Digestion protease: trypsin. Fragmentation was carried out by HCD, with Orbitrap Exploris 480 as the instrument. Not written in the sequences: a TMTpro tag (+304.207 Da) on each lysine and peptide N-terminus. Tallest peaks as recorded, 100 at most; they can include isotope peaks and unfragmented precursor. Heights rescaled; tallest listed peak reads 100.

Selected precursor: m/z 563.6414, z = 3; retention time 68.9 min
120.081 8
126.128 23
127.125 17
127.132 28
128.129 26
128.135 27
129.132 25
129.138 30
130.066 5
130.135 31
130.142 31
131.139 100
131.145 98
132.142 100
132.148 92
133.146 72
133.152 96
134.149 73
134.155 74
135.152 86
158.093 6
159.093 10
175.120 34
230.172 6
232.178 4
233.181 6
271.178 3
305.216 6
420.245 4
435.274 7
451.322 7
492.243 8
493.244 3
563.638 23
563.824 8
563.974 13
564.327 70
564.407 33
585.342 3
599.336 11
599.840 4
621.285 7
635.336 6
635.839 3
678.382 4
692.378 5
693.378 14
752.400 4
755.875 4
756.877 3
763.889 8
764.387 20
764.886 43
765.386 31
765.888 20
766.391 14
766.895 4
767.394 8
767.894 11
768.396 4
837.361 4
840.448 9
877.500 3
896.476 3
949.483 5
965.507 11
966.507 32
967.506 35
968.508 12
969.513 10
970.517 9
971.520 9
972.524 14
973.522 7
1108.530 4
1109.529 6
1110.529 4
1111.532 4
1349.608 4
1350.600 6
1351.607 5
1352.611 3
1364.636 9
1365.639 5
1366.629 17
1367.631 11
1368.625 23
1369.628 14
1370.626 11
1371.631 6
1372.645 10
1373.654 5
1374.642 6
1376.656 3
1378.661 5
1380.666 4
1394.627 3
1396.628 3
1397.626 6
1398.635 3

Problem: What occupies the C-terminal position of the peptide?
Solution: R = arginine.

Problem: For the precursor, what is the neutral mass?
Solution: 1687.902 Da, i.e. (m/z − 1.00728) × 3.

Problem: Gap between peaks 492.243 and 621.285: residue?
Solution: A gap of 129.042 fits glutamate (E), residue mass 129.043.

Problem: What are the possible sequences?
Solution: DKSEEWMR (confidence 99%)

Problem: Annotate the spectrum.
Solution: 131.139 (reporter), 132.142 (reporter), 131.145 (reporter), 133.152 (reporter), 132.148 (reporter), 135.152 (reporter), 134.155 (reporter), 134.149 (reporter), 133.146 (reporter), 175.120 (y1), 130.135 (reporter), 130.142 (reporter), 129.138 (reporter), 127.132 (reporter), 128.135 (reporter), 128.129 (reporter), 129.132 (reporter), 126.128 (reporter), 563.638 (parent+++), 127.125 (reporter), 563.974 (parent+++ isotope), 599.336 (b5++), 159.093 (immonium W), 492.243 (y3), 621.285 (y4), 635.336 (y7++), 158.093 (y1-NH3), 305.216 (tag ion), 692.378 (b6++), 599.840 (b5++ isotope), 420.245 (b1), 837.361 (y6), 635.839 (y7++ isotope), 493.244 (y3 isotope)

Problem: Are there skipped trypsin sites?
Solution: Total missed: 1 (after K2).

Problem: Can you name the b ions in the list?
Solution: b1, b5 and b6.

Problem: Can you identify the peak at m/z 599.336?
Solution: The peak at m/z 599.336 comes from b5++, that is, the first 5 residues (DKSEE), charge 2+.